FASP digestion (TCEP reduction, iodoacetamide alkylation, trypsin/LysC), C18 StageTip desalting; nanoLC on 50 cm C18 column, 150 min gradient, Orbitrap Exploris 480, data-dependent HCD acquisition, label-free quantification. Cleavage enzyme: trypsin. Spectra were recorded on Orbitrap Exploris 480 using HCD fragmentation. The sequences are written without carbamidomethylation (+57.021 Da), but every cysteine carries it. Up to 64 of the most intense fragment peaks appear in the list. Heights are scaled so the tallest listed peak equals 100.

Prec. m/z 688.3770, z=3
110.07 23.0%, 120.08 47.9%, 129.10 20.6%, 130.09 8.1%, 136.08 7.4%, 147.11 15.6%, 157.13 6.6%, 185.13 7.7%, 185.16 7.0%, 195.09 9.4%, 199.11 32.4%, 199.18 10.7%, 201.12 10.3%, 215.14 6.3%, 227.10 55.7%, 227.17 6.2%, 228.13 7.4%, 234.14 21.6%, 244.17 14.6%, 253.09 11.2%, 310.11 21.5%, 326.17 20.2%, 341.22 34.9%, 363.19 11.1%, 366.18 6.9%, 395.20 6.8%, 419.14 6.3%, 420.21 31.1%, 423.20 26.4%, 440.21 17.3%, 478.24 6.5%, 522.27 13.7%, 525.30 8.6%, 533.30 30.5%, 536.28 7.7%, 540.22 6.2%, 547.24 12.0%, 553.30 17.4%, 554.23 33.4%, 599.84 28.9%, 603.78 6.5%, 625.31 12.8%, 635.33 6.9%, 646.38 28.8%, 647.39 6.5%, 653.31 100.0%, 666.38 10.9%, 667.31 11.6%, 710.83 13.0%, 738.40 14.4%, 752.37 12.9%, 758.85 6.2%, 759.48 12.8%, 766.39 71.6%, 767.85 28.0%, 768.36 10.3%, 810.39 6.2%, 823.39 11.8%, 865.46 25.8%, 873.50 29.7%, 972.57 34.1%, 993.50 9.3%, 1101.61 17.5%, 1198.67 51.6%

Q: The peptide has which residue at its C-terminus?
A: The residue is lysine (K).

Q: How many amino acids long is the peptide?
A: Residue count: 19.

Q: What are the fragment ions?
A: 147.11: y1 +K, 234.14: y2 +S, 363.19: y3 +E, 420.21: y4 +G, 533.30: y5 +L, 646.38: y6 +L, 873.50: y8 +NL, 972.57: y9 +V, 1101.61: y10 +E, 1198.67: y11 +P, 599.84: y11++, 195.09: b2 +GH, 310.11: b3 +D, 423.20: b4 +I, 554.23: b5 +M, 653.31: b6 +V, 766.39: b7 +L, 865.46: b8 +V, 129.10: y1-H2O, 130.09: y1-NH3, 395.20: a4, 625.31: a6, 738.40: a7, 199.11: PE-CO internal, 199.18: LL-CO internal, 227.10: PE internal, 227.17: LL internal, 228.13: NL internal, 253.09: HD internal, 326.17: VPE internal, 341.22: NLL internal, 366.18: HDI internal, 440.21: PEVN internal, 553.30: PEVNL internal, 666.38: PEVNLL internal, 110.07: Imm-H

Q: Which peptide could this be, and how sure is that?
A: GHDIMVLVPEVNLLLGESK
P(correct): 0.99

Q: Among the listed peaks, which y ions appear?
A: y1, y2, y3, y4, y5, y6, y8, y9, y10 and y11.